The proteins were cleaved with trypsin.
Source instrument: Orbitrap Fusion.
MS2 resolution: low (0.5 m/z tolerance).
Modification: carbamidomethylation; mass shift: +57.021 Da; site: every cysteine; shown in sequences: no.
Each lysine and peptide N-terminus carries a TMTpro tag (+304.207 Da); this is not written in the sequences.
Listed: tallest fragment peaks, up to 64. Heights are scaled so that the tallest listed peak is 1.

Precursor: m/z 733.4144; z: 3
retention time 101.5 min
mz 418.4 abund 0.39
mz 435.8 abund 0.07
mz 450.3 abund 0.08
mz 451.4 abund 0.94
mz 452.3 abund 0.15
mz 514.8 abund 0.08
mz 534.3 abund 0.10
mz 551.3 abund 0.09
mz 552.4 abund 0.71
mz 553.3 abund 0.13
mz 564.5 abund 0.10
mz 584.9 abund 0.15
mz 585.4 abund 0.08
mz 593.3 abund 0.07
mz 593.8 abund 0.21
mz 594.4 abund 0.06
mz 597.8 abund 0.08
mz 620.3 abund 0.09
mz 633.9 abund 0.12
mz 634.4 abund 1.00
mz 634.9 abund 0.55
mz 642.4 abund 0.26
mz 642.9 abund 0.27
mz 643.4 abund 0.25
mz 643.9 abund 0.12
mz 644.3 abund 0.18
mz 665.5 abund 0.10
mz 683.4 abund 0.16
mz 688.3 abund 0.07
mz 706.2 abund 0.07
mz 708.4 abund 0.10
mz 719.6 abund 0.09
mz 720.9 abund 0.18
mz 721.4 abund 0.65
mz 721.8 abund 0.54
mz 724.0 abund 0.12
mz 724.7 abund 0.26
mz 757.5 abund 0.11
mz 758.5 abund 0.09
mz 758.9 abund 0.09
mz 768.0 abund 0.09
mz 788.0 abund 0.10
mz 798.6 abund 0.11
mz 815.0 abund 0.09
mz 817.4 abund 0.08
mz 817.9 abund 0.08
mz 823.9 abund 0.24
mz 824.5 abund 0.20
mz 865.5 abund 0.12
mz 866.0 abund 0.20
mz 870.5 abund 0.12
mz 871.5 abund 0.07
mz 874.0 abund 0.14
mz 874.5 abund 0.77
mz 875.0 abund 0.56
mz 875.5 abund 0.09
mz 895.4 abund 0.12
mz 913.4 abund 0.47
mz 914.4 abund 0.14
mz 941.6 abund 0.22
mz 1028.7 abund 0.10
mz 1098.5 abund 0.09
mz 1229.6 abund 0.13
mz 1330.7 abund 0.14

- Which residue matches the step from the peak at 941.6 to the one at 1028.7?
  It works out to 87.1, which fits serine (S) (residue mass 87.0).

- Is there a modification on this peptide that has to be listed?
  Modifications to report: none.

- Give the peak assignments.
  [(634.4, "b10-H2O++"), (451.4, "y1+"), (874.5, "b14++"), (552.4, "y2+"), (721.4, "y11++"), (913.4, "y5+"), (418.4, "b1+"), (823.9, "b13++"), (941.6, "b6+"), (593.8, "b9++"), (683.4, "y3+"), (584.9, "b9-H2O++"), (452.3, "y1+ isotope"), (914.4, "y5+ isotope"), (553.3, "y2+ isotope"), (870.5, "b5+"), (895.4, "y5-H2O+"), (798.6, "y4+"), (757.5, "b4+"), (534.3, "y2-H2O+ or b8-H2O++"), (1028.7, "b7+"), (815.0, "b13-H2O++"), (514.8, "b7++"), (435.8, "b5++"), (871.5, "b5+ isotope")]

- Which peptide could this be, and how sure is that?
  IPELLASGTVDDMTK - 0.99

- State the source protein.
  Serpin family B member 1 (SERPINB1, A0A5F8AVB2), residues 156 to 170; number of other genes with the same peptide: 1.